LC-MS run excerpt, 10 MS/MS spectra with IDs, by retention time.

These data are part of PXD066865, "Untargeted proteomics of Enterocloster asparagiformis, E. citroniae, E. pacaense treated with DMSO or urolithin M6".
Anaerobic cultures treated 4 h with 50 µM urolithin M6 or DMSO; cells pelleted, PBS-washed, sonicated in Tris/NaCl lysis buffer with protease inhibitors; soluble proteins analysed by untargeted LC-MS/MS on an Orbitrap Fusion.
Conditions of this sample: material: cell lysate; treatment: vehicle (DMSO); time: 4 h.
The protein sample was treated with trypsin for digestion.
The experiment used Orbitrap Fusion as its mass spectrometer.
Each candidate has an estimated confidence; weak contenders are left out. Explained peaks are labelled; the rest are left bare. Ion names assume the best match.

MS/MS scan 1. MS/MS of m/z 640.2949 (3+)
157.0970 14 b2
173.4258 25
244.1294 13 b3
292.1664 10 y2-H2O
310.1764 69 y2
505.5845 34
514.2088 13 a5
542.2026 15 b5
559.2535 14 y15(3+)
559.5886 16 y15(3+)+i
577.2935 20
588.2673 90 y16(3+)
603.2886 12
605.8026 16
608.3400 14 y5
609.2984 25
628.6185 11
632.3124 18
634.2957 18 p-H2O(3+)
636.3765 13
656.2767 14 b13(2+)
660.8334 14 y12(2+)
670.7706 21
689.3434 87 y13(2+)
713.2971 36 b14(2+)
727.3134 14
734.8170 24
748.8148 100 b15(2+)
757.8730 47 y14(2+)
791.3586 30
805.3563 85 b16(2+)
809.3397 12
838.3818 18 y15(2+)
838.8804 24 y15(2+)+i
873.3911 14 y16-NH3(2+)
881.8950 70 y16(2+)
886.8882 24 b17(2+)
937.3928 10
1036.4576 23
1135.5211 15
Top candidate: GVSC[+58.0055]HGSAPERGDNAIYK [90%]

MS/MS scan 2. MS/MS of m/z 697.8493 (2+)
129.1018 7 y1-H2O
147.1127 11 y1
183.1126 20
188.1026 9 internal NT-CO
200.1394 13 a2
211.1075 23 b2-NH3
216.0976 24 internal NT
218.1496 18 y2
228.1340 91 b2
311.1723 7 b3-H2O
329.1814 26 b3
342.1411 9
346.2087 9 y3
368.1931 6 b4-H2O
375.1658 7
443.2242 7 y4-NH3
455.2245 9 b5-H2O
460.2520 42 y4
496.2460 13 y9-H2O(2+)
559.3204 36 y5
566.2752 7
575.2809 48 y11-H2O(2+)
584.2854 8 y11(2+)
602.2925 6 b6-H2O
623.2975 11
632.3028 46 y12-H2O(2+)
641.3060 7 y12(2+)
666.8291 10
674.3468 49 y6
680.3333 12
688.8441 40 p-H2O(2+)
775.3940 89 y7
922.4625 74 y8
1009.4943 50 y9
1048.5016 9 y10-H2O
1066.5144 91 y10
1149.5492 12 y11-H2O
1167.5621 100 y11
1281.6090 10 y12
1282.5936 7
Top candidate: INTGSFTDVNQAK [99%]
Elemental formula: C59H95N17O22
Theoretical neutral mass: 1393.6838 Da
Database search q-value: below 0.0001
Protein match: Basic membrane protein (CLOSTASPAR_02179, C0CYV2)
Taxon: [Clostridium] asparagiforme

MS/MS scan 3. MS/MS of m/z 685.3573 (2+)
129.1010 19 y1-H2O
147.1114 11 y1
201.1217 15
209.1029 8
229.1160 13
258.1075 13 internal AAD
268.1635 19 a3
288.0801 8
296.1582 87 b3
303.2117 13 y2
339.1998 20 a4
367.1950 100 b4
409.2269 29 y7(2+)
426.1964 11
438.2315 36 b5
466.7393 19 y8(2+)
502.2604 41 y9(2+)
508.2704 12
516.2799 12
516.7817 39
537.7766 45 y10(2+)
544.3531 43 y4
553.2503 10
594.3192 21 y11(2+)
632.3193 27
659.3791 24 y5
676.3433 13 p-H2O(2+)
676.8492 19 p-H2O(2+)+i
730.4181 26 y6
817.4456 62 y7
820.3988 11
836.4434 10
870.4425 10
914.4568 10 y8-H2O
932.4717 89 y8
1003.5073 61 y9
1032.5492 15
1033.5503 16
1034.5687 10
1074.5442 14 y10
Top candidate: (pyro)-QALAADSADQLRK [99%]
Elemental formula: C57H96N18O21
Theoretical neutral mass: 1368.6997 Da
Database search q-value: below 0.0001
Protein match: ABC transporter, substrate-binding protein, family 5 (CLOSTASPAR_05210, C0D7G3)
Taxon: [Clostridium] asparagiforme

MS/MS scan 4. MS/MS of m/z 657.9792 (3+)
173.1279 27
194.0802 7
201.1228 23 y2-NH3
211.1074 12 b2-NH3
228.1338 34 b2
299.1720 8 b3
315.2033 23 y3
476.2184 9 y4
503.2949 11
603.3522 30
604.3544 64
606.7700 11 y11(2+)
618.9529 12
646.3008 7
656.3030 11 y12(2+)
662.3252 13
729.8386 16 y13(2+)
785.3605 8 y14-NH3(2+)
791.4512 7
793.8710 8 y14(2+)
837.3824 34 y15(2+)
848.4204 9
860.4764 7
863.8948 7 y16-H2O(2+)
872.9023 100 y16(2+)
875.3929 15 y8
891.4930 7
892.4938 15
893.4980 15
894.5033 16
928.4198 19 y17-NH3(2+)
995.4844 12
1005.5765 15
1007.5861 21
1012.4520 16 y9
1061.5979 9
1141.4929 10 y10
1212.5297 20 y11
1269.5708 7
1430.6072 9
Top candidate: VQASQFVAEHGDQVC[+58.0055]PAK [90%]

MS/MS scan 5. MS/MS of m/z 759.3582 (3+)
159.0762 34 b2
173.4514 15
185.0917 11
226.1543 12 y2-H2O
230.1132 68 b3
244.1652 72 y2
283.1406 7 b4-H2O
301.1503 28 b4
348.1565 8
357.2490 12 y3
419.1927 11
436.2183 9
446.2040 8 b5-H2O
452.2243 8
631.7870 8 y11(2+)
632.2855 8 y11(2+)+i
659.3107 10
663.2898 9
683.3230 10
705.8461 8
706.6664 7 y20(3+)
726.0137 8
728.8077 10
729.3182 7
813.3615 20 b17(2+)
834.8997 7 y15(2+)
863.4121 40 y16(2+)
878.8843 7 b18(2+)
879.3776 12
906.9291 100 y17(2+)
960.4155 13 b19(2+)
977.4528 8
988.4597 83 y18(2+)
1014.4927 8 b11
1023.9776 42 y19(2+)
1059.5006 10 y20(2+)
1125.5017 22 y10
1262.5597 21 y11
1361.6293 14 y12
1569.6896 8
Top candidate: TGAAYSGGHIVHGC[+58.0055]ANAMYLPK [90%]

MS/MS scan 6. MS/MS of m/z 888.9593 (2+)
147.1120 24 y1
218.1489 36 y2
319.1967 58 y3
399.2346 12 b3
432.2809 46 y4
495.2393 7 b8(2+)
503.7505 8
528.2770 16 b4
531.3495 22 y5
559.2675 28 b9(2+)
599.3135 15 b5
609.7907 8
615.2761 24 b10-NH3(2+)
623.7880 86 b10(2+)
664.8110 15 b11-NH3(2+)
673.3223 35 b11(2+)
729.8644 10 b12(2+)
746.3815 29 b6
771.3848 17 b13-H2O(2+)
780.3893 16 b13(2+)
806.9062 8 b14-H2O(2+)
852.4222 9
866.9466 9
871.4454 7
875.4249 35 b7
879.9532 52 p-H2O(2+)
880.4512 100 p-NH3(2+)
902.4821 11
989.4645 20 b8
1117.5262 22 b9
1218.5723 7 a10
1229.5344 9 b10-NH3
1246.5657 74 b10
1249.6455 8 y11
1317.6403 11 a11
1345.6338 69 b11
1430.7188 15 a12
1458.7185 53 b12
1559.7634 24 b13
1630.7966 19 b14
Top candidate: RLEEAFENQEVLTAK [99%]
Elemental formula: C77H125N21O27
Theoretical neutral mass: 1775.9054 Da
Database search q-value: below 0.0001

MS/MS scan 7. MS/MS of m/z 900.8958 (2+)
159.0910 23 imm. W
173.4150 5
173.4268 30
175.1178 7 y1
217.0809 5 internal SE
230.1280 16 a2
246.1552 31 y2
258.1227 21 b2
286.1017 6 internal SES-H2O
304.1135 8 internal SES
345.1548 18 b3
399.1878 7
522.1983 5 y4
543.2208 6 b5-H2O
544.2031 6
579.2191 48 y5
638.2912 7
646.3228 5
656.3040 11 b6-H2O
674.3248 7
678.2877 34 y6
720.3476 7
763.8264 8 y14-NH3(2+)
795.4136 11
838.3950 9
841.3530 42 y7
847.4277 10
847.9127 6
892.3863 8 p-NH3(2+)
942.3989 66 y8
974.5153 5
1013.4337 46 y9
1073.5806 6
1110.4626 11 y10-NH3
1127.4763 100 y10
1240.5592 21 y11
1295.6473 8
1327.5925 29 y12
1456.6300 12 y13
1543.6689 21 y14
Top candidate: WASESINATYVGC[+58.0055]DAR [90%]
Protein match: D-galactose/methyl-galactoside binding periplasmic protein MglB (ABID13_000051, A0A3E2VFC3)
Taxon: Enterocloster citroniae

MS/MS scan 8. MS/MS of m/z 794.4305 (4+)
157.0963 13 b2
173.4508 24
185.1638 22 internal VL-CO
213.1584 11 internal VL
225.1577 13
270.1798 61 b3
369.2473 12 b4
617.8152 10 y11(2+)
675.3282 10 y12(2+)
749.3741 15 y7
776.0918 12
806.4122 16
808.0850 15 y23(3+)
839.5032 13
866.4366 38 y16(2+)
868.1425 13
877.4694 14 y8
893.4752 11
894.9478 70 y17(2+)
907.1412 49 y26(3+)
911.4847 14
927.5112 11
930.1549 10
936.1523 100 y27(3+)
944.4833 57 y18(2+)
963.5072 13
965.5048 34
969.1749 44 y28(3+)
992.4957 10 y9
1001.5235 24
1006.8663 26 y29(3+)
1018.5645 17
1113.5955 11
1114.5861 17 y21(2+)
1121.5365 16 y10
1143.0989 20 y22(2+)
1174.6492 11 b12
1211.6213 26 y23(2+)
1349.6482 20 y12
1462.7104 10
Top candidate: GVLVSPTVHGNLIVGPTAIDIEDKEATATTR [99%]
Elemental formula: C138H232N38O47
Theoretical neutral mass: 3173.6932 Da
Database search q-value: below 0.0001

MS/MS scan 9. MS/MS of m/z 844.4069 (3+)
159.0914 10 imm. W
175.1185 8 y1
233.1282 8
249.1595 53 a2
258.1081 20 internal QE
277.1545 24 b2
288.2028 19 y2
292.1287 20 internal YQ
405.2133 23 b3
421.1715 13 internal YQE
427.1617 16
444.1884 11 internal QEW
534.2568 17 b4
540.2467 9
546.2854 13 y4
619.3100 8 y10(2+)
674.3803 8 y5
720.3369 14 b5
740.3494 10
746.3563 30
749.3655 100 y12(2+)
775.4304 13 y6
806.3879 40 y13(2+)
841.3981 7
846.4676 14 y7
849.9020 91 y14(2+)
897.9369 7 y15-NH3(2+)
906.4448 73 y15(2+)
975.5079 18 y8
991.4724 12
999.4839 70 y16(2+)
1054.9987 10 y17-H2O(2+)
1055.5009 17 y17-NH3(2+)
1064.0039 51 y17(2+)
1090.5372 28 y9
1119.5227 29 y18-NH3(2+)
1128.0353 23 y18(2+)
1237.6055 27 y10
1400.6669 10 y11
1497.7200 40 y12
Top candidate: IYQEWLSNPYFDEATKEELR [99%]
Elemental formula: C116H167N27O37
Theoretical neutral mass: 2530.2016 Da
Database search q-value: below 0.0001
Protein match: Phosphoglucomutase (ABID13_002388, A0A3E2VC02)
Taxon: Enterocloster citroniae

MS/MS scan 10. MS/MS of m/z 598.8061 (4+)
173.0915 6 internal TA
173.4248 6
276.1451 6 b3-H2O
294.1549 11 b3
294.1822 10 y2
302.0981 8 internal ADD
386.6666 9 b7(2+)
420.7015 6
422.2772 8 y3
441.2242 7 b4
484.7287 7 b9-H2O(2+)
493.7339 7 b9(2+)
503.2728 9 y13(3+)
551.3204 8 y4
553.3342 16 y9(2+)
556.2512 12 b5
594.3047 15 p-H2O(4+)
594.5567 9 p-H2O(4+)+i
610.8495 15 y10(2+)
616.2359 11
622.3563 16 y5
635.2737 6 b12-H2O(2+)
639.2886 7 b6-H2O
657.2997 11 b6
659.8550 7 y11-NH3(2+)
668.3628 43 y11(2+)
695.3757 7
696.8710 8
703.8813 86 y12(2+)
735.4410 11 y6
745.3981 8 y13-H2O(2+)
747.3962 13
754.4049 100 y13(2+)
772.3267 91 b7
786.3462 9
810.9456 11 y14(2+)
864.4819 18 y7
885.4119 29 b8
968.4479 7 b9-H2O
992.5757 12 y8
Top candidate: GVHFDTDLTADDLKELAEKFK [99%]
Elemental formula: C107H166N26O36
Theoretical neutral mass: 2391.1958 Da
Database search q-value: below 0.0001
Protein match: PEP/pyruvate-binding domain-containing protein (WMQ36_27555, A0ABV1DEB4)
Taxon: Enterocloster hominis